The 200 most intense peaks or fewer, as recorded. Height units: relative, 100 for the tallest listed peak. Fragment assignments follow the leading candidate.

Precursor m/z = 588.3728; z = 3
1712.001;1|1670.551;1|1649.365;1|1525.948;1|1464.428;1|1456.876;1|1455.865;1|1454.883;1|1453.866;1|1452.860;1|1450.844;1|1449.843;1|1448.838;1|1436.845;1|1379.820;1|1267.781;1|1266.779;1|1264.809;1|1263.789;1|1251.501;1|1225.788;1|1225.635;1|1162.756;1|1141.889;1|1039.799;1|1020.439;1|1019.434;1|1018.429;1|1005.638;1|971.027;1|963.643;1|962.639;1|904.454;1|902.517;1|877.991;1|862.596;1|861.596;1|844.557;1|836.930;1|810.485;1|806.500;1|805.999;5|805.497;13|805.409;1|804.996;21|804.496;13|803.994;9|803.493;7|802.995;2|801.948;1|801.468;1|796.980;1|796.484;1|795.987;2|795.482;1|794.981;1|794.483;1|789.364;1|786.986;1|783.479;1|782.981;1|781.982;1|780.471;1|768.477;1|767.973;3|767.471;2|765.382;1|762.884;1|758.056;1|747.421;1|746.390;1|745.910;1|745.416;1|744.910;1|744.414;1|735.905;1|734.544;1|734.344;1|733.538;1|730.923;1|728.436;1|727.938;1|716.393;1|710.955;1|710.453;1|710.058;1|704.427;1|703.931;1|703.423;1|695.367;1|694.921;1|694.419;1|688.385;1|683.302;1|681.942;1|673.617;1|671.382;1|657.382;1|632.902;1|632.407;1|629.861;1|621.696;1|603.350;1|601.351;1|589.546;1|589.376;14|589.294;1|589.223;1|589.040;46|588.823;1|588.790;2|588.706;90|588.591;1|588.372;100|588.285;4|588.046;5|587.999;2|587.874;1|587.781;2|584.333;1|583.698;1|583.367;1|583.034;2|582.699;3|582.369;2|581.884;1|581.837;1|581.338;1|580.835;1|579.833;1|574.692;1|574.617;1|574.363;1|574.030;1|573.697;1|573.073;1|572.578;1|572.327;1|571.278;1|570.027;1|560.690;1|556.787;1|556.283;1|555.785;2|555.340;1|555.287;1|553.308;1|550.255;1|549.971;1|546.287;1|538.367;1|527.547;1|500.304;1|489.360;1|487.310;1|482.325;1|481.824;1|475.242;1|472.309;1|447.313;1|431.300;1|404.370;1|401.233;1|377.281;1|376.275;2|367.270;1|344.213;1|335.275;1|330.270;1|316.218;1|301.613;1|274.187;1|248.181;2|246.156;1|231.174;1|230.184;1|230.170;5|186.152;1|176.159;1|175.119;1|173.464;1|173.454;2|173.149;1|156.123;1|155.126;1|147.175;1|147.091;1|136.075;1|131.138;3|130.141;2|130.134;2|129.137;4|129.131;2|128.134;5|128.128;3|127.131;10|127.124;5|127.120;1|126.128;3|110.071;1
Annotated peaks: 376.275 [y1], 733.538 [y2], 367.270 [y2 2+], 861.596 [y3], 431.300 [y3 2+], 962.639 [y4], 481.824 [y4 2+], 538.367 [y5 2+], 1162.756 [y6], 581.884 [y6 2+], 632.407 [y7 2+], 681.942 [y8 2+], 710.453 [y9 2+], 344.213 [b1], 401.233 [b2], 500.304 [b3], 601.351 [b4], 688.385 [b5], 801.468 [b6], 902.517 [b7], 694.419 [b9 2+], 844.557 [y3-NH3], 316.218 [a1], 472.309 [a3], 582.369 [p-H2O 3+], 582.699 [p-NH3 3+], 588.372 [p 3+], 230.170 [cleaved tag], 126.128 [tag reporter], 127.120 [tag reporter], 127.124 [tag reporter], 127.131 [tag reporter], 128.128 [tag reporter], 128.134 [tag reporter], 129.131 [tag reporter], 129.137 [tag reporter], 130.134 [tag reporter], 130.141 [tag reporter], 131.138 [tag reporter], 231.174 [cleaved tag 13C], 377.281 [y1 13C], 482.325 [y4 2+ 13C], 583.034 [p-NH3 3+ 13C], 583.367 [p-NH3 3+ 13C2], 583.698 [p-NH3 3+ 13C3], 588.706 [p 3+ 13C], 589.040 [p 3+ 13C2], 589.376 [p 3+ 13C3], 694.921 [b9 2+ 13C], 710.955 [y9 2+ 13C], 862.596 [y3 13C], 963.643 [y4 13C]
Proposed sequence: [TMT6plex]-NGVTSLTQK[TMT6plex]K[TMT6plex] (confidence 99%)
Modified residues: a TMT 6/10/11-plex tag on the N-terminus, a TMT 6/10/11-plex tag on K9 and a TMT 6/10/11-plex tag on K10
Intensity explained: 68%
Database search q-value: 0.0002
Precursor neutral mass: 1762.097 Da

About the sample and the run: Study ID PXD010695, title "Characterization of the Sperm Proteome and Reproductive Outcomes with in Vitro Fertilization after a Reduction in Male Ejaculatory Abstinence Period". Source organism: Homo sapiens. Recorded for this sample: material: sperm from semen; clinical group: normal. The digest was prepared with trypsin. Mass spectrometer: Orbitrap Fusion. Fragmentation method: HCD.